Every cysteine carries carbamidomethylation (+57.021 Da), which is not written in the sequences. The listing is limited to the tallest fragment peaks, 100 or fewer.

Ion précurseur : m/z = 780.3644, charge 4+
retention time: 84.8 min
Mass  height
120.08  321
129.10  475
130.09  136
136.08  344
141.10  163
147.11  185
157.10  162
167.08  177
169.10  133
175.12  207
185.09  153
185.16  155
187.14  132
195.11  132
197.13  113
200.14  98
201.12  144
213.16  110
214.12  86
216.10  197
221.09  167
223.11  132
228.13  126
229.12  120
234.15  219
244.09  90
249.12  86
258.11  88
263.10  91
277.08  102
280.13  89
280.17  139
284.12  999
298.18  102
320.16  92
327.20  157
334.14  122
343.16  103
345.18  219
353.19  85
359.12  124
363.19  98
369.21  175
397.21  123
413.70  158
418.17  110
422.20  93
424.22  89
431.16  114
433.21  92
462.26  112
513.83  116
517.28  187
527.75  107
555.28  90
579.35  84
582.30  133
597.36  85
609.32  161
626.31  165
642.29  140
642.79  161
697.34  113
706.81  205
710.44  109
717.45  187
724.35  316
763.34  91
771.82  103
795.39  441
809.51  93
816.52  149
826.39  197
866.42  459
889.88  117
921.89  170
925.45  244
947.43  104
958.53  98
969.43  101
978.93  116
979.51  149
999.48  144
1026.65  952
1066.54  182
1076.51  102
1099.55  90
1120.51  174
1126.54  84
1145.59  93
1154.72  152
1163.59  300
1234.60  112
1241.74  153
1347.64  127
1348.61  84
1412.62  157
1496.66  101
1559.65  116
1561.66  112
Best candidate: KSHCIAEVENDEM[+15.9949]PADLPSLAADFVESK (0.99)
Precursor error: +0.5 ppm
Intensity explained: 51%
Protein match: Albumin (ALB, P02768)
Order not fixed by the main ion series: K1-H3, C4-I5, N10-D11, P14-D16
Fragment annotation:
F immonium 120.08
y(1)-H2O 129.10
y(1)-NH3 130.09
y(1) 147.11
y(2) 234.15
internal-AAD 258.11
internal-LPS-H2O 280.17
internal-PAD 284.12
internal-LPS 298.18
internal-ADF 334.14
internal-VEN 343.16
y(3)-H2O 345.18
b(3) 353.19
internal-END 359.12
y(3) 363.19
internal-PSLA 369.21
internal-PADL 397.21
b(7) 2+ 413.70
internal-M[+15.9949]PAD 431.16
internal-ADFV 433.21
y(4) 462.26
b(9) 2+ 527.75
internal-PSLAAD 555.28
y(11) 2+ 582.30
y(5) 609.32
b(5) 626.31
b(11) 2+ 642.29
b(11) 2+ isotope 642.79
b(6) 697.34
b(12) 2+ 706.81
y(6) 724.35
b(13)-NH3 2+ 771.82
y(7) 795.39
b(7) 826.39
y(8) 866.42
b(16) 2+ 921.89
b(8) 925.45
y(9) 979.51
y(10) 1066.54
y(11)-H2O 1145.59
y(11) 1163.59
b(12) 1412.62
b(13) 1559.65

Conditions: Organism(s): Homo sapiens. Recorded for this sample: clinical group: histologically normal; time: fetal; material: heart; extract: basic reversed-phase peptide fractionation; method: basic reversed-phase fractionation, LTQ Orbitrap Elite; fraction: 16. Fragmentation: HCD.